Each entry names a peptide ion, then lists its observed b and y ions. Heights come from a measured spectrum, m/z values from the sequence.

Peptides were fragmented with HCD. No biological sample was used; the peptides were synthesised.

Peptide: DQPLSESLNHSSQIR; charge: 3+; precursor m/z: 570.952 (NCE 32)
175.119 7 y1
244.093 29 b2
288.203 2 y2
341.146 1 b3
364.196 3 y6(2+)
421.217 3 y7(2+)
477.759 2 y8(2+)
503.294 7 y4
521.275 12 y9(2+)
585.797 7 y10(2+)
590.326 15 y5
629.313 66 y11(2+)
685.855 28 y12(2+)
727.385 12 y6
734.381 100 y13(2+)
841.427 16 y7
954.512 6 y8
1041.544 9 y9
1170.586 4 y10
1257.618 12 y11
1370.702 2 y12

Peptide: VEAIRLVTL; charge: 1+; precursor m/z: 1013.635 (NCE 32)
229.118 14 b2
300.155 46 b3
413.239 16 b4
569.341 67 b5
601.403 9 y5
682.425 12 b6
714.487 7 y6
781.493 21 b7
785.524 100 y7
882.541 25 b8

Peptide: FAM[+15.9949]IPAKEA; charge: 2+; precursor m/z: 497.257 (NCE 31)
219.113 21 b2
258.145 3 y5(2+)
347.193 22 y3
366.148 53 b3
418.230 7 y4
452.733 1 b8(2+)
479.232 5 b4
515.282 100 y5
628.366 25 y6
647.322 2 b6
775.417 17 b7
846.439 12 y8
904.460 2 b8

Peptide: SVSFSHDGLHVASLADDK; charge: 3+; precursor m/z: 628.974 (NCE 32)
147.113 23 y1
187.108 54 b2
262.140 81 y2
274.140 17 b3
377.167 23 y3
448.204 23 y4
478.246 14 y9(2+)
534.249 34 b10(2+)
561.288 17 y5
563.299 10 y11(2+)
583.783 8 b11(2+)
619.302 13 b12(2+)
620.812 11 y12(2+)
648.320 32 y6
662.818 7 b13(2+)
689.341 33 y13(2+)
719.357 83 y7
732.857 48 y14(2+)
760.326 7 b7
806.392 16 y15(2+)
812.392 6 b16(2+)
817.348 7 b8
818.425 36 y8
849.908 100 y16(2+)
930.432 21 b9
955.484 21 y9
1067.490 6 b10
1125.590 15 y11
1240.617 12 y12
1437.712 8 b14

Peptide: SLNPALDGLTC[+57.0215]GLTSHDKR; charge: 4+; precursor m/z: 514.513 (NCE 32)
175.119 30 y1
201.123 59 b2
303.214 82 y2
315.166 23 b3
358.510 5 y9(3+)
372.193 12 y6(2+)
392.193 8 y10(3+)
412.219 13 b4
418.241 8 y3
428.735 6 y7(2+)
457.246 36 y8(2+)
483.256 22 b5
537.261 74 y9(2+)
555.300 12 y4
580.961 12 y16(3+)
587.785 100 y10(2+)
642.332 22 y5
644.327 5 y11(2+)
672.838 31 y12(2+)
730.352 50 y13(2+)
743.379 26 y6
786.894 23 y14(2+)
822.412 11 y15(2+)
856.464 9 y7
913.485 22 y8
1073.516 15 y9

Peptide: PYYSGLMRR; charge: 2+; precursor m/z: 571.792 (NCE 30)
175.119 100 y1
261.123 66 b2
424.187 11 b3
441.734 27 y7(2+)
523.266 37 y8(2+)
632.366 8 y5
719.398 21 y6
882.461 27 y7
968.466 39 b8
1045.525 8 y8

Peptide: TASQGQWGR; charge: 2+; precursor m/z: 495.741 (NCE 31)
173.092 35 b2
175.119 10 y1
232.140 12 y2
260.124 5 b3
302.154 2 y5(2+)
366.183 2 y6(2+)
409.699 4 y7(2+)
418.220 18 y3
546.278 10 y4
603.300 100 y5
731.358 20 y6
818.390 61 y7
889.427 5 y8

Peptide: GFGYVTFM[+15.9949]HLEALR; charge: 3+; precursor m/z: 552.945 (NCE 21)
175.119 1 y1
205.097 21 b2
262.119 10 b3
359.240 1 y3
425.182 6 b4
443.234 2 y7(2+)
488.283 2 y4
516.768 7 y8(2+)
524.250 4 b5
567.292 39 y9(2+)
616.826 56 y10(2+)
698.358 16 y11(2+)
726.869 100 y12(2+)
738.426 1 y6

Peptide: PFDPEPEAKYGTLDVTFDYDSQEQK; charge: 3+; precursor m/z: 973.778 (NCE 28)
147.113 5 y1
245.128 22 b2
275.171 6 y2
360.155 100 b3
404.214 7 y3
532.273 4 y4
586.251 24 b5
619.305 27 y5
734.332 13 y6
780.864 14 b14(2+)
812.346 4 b7
830.399 5 b15(2+)
883.383 11 b8
897.395 26 y7
1012.422 31 y8
1159.490 33 y9
1167.542 23 y20(2+)
1260.538 38 y10
1280.590 39 y22(2+)
1338.103 6 y23(2+)
1359.606 10 y11
1474.633 13 y12
1587.717 5 y13
1745.786 7 y15

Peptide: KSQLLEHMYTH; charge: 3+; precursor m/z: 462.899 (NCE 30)
156.077 100 y1
216.134 4 b2
257.124 22 y2
344.193 3 b3
344.647 39 y5(2+)
409.169 7 y6(2+)
418.735 24 b7(2+)
420.188 24 y3
465.711 10 y7(2+)
484.255 7 b8(2+)
522.253 19 y8(2+)
551.228 39 y4
565.787 7 b9(2+)
570.361 7 b5
586.282 10 y9(2+)
616.311 9 b10(2+)
629.798 81 y10(2+)
688.287 24 y5
699.404 18 b6
817.330 15 y6
836.462 6 b7
930.414 13 y7
1043.498 10 y8

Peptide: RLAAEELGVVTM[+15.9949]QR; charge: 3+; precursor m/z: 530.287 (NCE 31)
175.119 6 y1
276.134 6 y4(2+)
303.178 9 y2
325.668 15 y5(2+)
335.680 5 b6(2+)
341.230 2 b3
375.202 2 y6(2+)
392.222 6 b7(2+)
412.267 7 b4
420.732 9 b8(2+)
450.213 17 y3
541.309 23 b5
551.261 72 y4
570.325 3 b11(2+)
650.329 77 y5
670.352 100 b6
749.397 13 y6
783.436 17 b7
806.419 41 y7
840.457 98 b8
919.503 2 y8
939.526 33 b9
1038.594 3 b10

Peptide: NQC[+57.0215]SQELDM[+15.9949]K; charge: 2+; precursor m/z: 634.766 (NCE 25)
147.113 8 y1
243.109 78 b2
294.148 30 y2
403.139 25 b3
409.175 38 y3
490.171 5 b4
513.715 9 y8(2+)
522.259 23 y4
577.744 21 y9(2+)
618.230 18 b5
651.302 21 y5
747.273 8 b6
779.360 13 y6
860.357 7 b7
866.392 48 y7
975.384 7 b8
1026.423 100 y8
1122.419 2 b9